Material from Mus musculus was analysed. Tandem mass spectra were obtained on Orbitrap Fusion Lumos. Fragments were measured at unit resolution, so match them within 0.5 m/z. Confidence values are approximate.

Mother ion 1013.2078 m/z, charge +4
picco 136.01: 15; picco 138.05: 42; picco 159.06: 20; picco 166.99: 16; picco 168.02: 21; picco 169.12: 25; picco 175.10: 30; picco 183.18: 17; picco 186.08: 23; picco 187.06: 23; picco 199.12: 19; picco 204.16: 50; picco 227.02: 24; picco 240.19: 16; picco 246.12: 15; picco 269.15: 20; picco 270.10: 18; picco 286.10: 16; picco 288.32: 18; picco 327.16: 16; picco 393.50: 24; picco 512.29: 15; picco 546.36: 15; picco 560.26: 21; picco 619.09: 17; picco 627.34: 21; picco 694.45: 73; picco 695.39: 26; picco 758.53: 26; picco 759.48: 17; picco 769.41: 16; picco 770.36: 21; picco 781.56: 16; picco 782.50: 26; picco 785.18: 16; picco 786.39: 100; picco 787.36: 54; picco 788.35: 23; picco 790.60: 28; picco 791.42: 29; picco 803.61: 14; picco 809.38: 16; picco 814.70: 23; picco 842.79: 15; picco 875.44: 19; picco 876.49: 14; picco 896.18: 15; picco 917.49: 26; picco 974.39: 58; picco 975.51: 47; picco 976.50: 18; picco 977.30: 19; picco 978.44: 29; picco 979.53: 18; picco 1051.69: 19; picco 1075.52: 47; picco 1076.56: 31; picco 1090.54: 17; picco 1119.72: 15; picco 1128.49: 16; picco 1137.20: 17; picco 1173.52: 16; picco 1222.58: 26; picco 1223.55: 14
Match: ERPEIS(ph)PPSDFEHTIHVGFDAVTGEFTGMPEQWAR (0.50); or ERPEISPPS(ph)DFEHTIHVGFDAVTGEFTGMPEQWAR (0.25); or ERPEISPPSDFEHT(ph)IHVGFDAVTGEFTGMPEQWAR (0.20)
Same sequence; the site is what is uncertain.
Protein's organism: Mus musculus
Measured neutral mass: 4048.802 Da
Identified fragments, taking the likeliest candidate:
m/z 786.39: y6
m/z 694.45: b6-H3PO4
m/z 974.39: y8
m/z 787.36: y6 iso1
m/z 1075.52: y9
m/z 1076.56: y9 iso1
m/z 175.10: y1
m/z 791.42: b7-H3PO4
m/z 1222.58: y10
m/z 695.39: b6-H3PO4 iso1
m/z 917.49: y7
m/z 560.26: y4
m/z 269.15: b2-NH3
m/z 159.06: W immonium
m/z 1090.54: b10-H3PO4
m/z 1137.20: b20-H3PO4^2
m/z 1128.49: b19^2
m/z 769.41: y6-NH3
m/z 286.10: b2
m/z 1119.72: b19-H2O^2
m/z 512.29: b4
m/z 246.12: y2
m/z 1223.55: y10 iso1